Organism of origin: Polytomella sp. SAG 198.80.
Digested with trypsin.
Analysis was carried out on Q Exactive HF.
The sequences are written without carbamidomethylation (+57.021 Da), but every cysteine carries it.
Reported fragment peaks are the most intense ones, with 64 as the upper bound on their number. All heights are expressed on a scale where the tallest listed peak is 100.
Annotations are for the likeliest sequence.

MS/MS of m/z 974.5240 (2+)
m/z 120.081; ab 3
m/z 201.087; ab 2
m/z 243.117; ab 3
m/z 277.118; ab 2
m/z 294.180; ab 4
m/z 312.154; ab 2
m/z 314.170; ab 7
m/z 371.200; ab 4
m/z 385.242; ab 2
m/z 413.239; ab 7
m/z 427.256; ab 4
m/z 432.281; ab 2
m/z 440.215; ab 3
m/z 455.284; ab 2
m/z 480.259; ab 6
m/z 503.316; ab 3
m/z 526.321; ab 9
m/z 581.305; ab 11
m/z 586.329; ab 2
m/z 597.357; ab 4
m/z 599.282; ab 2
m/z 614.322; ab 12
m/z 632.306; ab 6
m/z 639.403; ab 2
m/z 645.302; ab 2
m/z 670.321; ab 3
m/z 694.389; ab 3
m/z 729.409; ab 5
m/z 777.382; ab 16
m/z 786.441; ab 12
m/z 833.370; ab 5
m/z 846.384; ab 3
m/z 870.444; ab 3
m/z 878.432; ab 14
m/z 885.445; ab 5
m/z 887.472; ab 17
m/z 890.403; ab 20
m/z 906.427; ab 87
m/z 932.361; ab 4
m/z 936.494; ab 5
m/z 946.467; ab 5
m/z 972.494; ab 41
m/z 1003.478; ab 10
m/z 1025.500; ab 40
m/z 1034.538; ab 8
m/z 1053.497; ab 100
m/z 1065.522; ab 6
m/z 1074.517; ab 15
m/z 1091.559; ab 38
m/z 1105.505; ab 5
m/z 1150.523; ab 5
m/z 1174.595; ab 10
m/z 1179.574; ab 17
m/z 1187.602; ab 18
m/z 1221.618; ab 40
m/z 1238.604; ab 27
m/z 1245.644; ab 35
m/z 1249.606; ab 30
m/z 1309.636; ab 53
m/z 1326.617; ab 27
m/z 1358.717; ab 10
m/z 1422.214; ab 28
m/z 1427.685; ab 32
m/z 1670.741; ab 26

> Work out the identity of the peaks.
[(432.281, "y4+"), (503.316, "y5+ +A"), (729.409, "y7+ +PE"), (786.441, "y8+ +G"), (887.472, "y9+ +T"), (1034.538, "y10+ +F"), (1091.559, "y11+ +G"), (1238.604, "y12+ +M[Oxidation]"), (1309.636, "y13+ +A"), (201.087, "b2+ +AE"), (314.170, "b3+ +L"), (413.239, "b4+ +V"), (526.321, "b5+ +L"), (639.403, "b6+ +L"), (870.444, "y9-NH3+"), (1245.644, "y13-CH4SO+"), (1358.717, "y14-CH4SO+"), (385.242, "a4+"), (455.284, "int. ELVL"), (120.081, "imm. F")]

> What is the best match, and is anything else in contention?
AELVLLAM[Oxidation]GFTGPEATLAK - 0.99
Probable second peptide in the scan: RVDGSVYEFPVNQTFNENQITWFK, charge 3, m/z 973.48; its peaks: y2+ 294.180, b3+ 371.200, y3+ 480.259, y4+ 581.305, b6+ 614.322, y5+ 694.389, b7+ 777.382, b8+ 906.427, y7+ 936.494, b9+ 1053.497, y9+ 1179.574, y11+ 1427.685